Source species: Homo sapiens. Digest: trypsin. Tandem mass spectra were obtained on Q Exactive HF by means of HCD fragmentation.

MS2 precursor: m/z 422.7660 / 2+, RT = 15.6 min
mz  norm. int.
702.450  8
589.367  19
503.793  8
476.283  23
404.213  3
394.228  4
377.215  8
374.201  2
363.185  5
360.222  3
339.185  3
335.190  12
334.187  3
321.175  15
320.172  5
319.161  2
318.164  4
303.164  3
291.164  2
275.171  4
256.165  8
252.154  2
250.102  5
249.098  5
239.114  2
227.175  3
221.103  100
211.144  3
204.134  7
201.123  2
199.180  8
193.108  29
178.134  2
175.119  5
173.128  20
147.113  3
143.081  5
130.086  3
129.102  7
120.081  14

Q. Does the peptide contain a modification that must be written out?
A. The answer is no.

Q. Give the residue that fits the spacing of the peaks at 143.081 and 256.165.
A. The gap equals 113.084 and corresponds to leucine or isoleucine (L/I), which has a residue mass of 113.084.

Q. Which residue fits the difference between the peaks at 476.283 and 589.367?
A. Spacing 113.084 -> leucine or isoleucine (L/I), residue mass 113.084.

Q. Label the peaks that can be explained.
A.
175.119: y1+ +R
377.215: y3+ +TT
476.283: y4+ +V
589.367: y5+ +L
702.450: y6+ +L
143.081: b2+ +AA
256.165: b3+ +L

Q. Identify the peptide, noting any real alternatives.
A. AALLVTTR (99%)